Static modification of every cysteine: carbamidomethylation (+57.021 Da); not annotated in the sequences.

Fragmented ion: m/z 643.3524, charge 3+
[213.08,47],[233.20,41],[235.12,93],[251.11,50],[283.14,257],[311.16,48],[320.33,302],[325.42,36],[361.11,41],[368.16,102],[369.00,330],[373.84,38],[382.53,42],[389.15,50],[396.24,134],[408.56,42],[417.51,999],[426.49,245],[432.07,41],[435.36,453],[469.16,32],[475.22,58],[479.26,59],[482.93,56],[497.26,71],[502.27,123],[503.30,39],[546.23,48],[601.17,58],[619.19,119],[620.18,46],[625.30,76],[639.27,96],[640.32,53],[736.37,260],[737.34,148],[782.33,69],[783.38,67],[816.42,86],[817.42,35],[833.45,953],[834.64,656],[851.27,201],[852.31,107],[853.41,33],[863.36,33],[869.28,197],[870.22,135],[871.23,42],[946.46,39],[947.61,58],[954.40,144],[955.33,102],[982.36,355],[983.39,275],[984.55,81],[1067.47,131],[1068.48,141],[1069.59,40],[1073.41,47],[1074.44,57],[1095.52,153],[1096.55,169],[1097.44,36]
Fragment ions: 320.33 y5++ | 369.00 y6++ | 389.15 y3+ | 417.51 y7++ | 435.36 b7++ | 502.27 y4+ | 503.30 y4+ isotope | 601.17 b5-H2O+ | 619.19 b5+ | 620.18 b5+ isotope | 639.27 y5+ | 640.32 y5+ isotope | 736.37 y6+ | 737.34 y6+ isotope | 782.33 b6+ | 816.42 y7-NH3+ | 817.42 y7-NH3+ isotope | 833.45 y7+ | 834.64 y7+ isotope | 851.27 b7-H2O+ | 869.28 b7+ | 870.22 b7+ isotope | 946.46 y8+ | 982.36 b8+ | 983.39 b8+ isotope | 1095.52 b9+
Peptide call: RYDPSYSLIPPHLTLR [0.99]
Modifications: none | Theoretical neutral mass: 1927.0316 Da | Share of listed intensity explained: 68% | Bond coverage: 9 of 15 | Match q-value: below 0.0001 | From protein: Putative phosphoesterase YjcG (yjcG, O31629) | Protein positions: 23-38 | Measured neutral mass: 1927.035 Da | Residues the ladder does not order: R1-S5, T14-R16

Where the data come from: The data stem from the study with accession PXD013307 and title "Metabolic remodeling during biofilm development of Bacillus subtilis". Sampled organism(s): Bacillus subtilis subsp. subtilis NCIB 3610 = ATCC 6051 = DSM 10. Conditions of this sample: strain: NCIB 3610; material: pellicle biofilm cells; time: 28 h. The proteins had been digested by trypsin. Fragmented by HCD. Fragment masses are of low resolution, good to about 0.5 m/z.